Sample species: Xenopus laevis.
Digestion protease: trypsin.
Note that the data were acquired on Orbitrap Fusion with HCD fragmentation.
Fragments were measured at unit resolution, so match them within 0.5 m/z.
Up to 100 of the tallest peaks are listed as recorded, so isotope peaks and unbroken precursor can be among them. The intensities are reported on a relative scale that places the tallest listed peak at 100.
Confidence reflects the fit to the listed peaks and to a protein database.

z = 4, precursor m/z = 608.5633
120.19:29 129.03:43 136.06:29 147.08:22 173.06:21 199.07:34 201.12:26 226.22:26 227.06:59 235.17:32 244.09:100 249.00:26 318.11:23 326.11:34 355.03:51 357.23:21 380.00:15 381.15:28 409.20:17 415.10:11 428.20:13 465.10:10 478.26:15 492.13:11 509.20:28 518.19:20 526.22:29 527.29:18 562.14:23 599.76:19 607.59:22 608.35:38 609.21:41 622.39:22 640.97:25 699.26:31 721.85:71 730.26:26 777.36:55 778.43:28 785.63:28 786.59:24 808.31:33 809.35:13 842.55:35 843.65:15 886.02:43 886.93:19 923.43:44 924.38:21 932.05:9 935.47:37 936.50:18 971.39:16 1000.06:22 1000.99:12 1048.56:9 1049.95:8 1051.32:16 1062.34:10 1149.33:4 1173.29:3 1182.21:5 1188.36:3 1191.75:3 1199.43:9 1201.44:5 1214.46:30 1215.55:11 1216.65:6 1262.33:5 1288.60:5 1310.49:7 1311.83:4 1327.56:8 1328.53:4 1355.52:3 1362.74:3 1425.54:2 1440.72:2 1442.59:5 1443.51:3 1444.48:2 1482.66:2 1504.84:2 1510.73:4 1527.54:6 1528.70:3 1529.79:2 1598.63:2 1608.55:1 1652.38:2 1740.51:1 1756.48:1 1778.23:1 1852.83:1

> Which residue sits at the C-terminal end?
K (lysine).

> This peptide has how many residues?
It has 20 residues.

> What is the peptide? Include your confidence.
FSTPEVSLQDIYKDWIQHPK
Confidence: 99%

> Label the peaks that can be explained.
129.03	y1-H2O
136.06	Imm-Y
147.08	y1
227.06	y2-NH3
235.17	b2
244.09	y2
318.11	b3-H2O
381.15	y3
415.10	b4-H2O
492.13	y4-NH3
509.20	y4
526.22	y8 2+
562.14	b5
622.39	y5
699.26	y17 3+
721.85	y11 2+
730.26	b7-H2O or b18 3+
808.31	y6
809.35	y6 iso1
842.55	y13 2+
886.02	y14 2+
923.43	y7
924.38	y7 iso1
935.47	y15 2+
971.39	b9-H2O
1000.06	y16 2+
1048.56	y17 2+
1199.43	b11-H2O
1214.46	y9
1215.55	y9 iso1
1327.56	y10
1328.53	y10 iso1
1442.59	y11
1443.51	y11 iso1

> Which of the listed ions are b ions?
b2 and b5.